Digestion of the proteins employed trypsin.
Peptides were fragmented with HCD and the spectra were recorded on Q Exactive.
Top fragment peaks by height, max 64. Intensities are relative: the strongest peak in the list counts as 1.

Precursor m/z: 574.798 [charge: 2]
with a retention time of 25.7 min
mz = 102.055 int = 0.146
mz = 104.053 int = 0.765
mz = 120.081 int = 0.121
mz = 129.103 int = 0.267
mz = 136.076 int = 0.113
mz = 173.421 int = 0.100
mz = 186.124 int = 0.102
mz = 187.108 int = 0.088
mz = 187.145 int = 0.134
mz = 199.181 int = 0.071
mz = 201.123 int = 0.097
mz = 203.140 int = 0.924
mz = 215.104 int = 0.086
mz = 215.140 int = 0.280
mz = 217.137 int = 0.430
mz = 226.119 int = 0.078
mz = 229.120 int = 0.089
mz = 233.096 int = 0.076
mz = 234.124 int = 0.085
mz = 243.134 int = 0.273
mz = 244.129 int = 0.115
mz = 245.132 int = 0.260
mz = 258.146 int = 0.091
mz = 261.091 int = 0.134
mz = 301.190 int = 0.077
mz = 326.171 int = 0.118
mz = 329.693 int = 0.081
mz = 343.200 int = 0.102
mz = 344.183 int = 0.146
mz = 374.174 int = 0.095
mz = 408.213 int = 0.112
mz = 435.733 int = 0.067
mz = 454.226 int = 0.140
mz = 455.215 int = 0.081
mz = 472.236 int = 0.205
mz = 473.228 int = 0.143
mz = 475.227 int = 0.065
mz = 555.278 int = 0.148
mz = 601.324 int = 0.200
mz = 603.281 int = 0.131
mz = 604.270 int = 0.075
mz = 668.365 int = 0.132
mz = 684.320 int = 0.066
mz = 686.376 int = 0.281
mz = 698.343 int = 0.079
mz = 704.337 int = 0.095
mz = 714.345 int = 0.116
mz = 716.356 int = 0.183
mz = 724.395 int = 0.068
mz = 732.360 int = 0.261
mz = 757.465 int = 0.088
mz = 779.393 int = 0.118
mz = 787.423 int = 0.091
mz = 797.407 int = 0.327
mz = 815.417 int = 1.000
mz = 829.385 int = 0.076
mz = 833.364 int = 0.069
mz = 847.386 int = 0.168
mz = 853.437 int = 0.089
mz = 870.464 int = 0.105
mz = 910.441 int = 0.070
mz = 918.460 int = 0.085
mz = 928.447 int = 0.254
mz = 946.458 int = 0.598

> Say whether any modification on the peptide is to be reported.
Modifications to report: none.

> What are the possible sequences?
{"VDKETLEMLA": "secure, 99%"}

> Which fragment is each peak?
102.06 → E immonium
104.05 → M immonium
187.11 → a2
187.15 → internal TL-CO
203.14 → y2
215.10 → b2
215.14 → internal TL
217.14 → internal ML-CO
233.10 → internal EM-CO
243.13 → internal LE
244.13 → internal DK
245.13 → internal ML
258.15 → internal KE
261.09 → internal EM
326.17 → b3-NH3
343.20 → b3
344.18 → internal ETL
374.17 → internal LEM
408.21 → b7++
454.23 → b4-H2O
455.22 → b4-NH3
473.23 → internal ETLE
475.23 → internal TLEM
555.28 → b5-H2O
668.37 → b6-H2O
686.38 → b6
787.42 → a7
797.41 → b7-H2O
815.42 → b7
918.46 → a8
928.45 → b8-H2O
946.46 → b8

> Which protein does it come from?
Small ribosomal subunit protein eS17z (RPS17A, P49205), residues 98 to 107; number of other genes with the same peptide: 3.

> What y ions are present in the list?
y2.

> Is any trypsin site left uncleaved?
The number of missed sites is 1: after K3.